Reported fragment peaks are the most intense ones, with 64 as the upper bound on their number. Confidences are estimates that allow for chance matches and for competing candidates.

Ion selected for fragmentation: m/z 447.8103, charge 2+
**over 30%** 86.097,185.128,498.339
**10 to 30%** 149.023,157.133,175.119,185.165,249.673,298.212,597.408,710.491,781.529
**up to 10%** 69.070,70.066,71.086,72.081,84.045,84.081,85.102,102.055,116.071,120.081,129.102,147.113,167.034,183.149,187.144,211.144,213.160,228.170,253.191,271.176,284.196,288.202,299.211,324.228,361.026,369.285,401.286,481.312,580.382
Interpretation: LAIVPILR
Probability correct: 99%
Mods: none
Calculated mass: 893.6062 Da
Intensity explained: 90%
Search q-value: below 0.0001
Protein match: Uracil phosphoribosyltransferase (upp, Q8DST6)
Protein positions: 72-79
Observed mass: 893.606 Da
Residues whose order the peaks leave open: none
Fragment matches: Imm-P 70.066; Imm-V 72.081; Imm-L/I 86.097; a(2) 157.133; y(1) 175.119; internal-PI-CO 183.149; b(2) 185.128; internal-IV-CO 185.165; internal-PI 211.144; internal-IV 213.160; y(4)++ 249.673; y(2)-NH3 271.176; internal-AIV 284.196; y(2) 288.202; b(3) 298.212; y(5)++ 299.211; internal-PIL 324.228; y(3) 401.286; y(4)-NH3 481.312; y(4) 498.339; y(5)-NH3 580.382; y(5) 597.408; y(6) 710.491; y(7) 781.529

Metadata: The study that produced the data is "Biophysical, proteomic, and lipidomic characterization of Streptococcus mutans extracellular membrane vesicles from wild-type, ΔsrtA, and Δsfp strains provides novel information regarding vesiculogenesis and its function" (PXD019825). Species: Streptococcus mutans serotype C. The sample: material: cytoplasmic membrane; medium: Terleckyj defined medium; genotype: srtA deletion. Protease used: trypsin. Spectra were acquired on Q Exactive HF.